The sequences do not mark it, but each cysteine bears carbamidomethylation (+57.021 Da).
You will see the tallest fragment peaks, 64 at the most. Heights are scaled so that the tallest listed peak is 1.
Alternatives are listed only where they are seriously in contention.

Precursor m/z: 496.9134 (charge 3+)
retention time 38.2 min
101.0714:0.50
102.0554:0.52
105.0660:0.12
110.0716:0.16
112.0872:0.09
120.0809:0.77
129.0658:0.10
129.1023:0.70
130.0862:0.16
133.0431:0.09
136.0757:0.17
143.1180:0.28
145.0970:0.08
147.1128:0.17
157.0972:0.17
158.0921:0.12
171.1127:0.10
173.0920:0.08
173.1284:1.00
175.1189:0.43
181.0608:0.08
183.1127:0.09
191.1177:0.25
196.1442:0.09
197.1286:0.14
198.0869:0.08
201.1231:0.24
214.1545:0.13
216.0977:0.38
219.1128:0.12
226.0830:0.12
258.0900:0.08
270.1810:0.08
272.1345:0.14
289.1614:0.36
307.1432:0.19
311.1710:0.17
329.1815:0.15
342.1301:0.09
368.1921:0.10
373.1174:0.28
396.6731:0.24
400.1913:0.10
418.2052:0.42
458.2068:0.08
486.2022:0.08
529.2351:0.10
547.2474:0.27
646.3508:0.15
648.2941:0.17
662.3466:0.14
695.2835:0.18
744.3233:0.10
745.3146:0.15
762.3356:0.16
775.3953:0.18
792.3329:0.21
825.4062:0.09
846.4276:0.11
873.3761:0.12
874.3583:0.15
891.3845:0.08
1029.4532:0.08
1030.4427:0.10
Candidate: LSQIGVENTEENR
Reliability: confident
Calculated monoisotopic mass: 1487.7216 Da; Error: -2.2 ppm; Share of listed intensity explained: 47%; Backbone bonds with an ion: 9 of 12; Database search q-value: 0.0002; Protein match: Fructose-bisphosphate aldolase C (Aldoc, P05063); Organism: Mus musculus; Neutral mass: 1487.718 Da; Residues whose order the peaks leave open: L1-S2, I4-V6
Fragment annotation: 175.1189: y1, 289.1614: y2, 418.2052: y3, 547.2474: y4, 648.2941: y5, 762.3356: y6, 891.3845: y7, 201.1231: b2, 329.1815: b3, 158.0921: y1-NH3, 272.1345: y2-NH3, 400.1913: y3-H2O, 529.2351: y4-H2O, 744.3233: y6-H2O, 745.3146: y6-NH3, 873.3761: y7-H2O, 874.3583: y7-NH3, 1029.4532: y9-H2O, 1030.4427: y9-NH3, 183.1127: b2-H2O, 311.1710: b3-H2O, 173.1284: a2, 270.1810: IGV internal, 101.0714: Imm-Q, 102.0554: Imm-E, 112.0872: Imm-R-NH3

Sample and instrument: The sample under study is from Mus musculus. Hippocampi homogenised in 25 mM ammonium bicarbonate, digested in-solution with trypsin, and analysed by label-free LC-MS/MS on a Q Exactive. Sample conditions: strain: C57BL/6J; material: hippocampus; time: 7 days after status epilepticus induction. The digesting enzyme was trypsin. The mass spectrometer was Q Exactive.